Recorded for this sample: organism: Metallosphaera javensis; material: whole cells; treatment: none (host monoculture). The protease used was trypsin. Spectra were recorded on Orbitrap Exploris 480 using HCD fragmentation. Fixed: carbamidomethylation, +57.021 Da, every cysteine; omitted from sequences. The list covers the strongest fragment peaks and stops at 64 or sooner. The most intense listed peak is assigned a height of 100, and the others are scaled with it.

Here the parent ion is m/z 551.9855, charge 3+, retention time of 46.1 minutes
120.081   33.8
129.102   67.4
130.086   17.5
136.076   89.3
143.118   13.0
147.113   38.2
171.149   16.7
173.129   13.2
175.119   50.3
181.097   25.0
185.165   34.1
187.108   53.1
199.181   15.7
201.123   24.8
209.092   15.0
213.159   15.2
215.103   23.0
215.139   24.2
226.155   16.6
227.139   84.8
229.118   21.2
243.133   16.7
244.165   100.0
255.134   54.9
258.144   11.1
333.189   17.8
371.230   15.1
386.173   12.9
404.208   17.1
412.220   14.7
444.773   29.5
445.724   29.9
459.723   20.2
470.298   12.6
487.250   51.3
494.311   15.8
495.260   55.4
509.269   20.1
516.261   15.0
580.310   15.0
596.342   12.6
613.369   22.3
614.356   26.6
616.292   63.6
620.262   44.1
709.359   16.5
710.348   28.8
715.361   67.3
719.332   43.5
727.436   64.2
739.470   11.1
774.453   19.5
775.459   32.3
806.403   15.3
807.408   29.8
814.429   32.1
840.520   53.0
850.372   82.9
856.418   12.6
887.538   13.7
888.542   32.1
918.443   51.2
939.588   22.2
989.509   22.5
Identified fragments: 244.165 y2; 227.139 y2-NH3; 129.102 y1-H2O; 715.361 y7; 727.436 b7; 616.292 y6; 187.108 y3++; 840.520 b8; 487.250 y5; 147.113 y1; 814.429 y8; 614.356 b6; 939.588 b9; 130.086 y1-NH3; 226.155 y2-H2O; 371.230 b3; 412.220 y4-H2O; 470.298 b4; 596.342 b6-H2O; 258.144 b2
Candidates:
* KEIVGSLLVVEGGEPK	very high, 99%
Modifications: none; Elemental formula: C74H128N18O24; Calculated monoisotopic mass: 1652.9349 Da; Error: -0.1 ppm; Cleavages seen: 12 of 15; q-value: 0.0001; Residues whose order the peaks leave open: K1-E2, G5-S6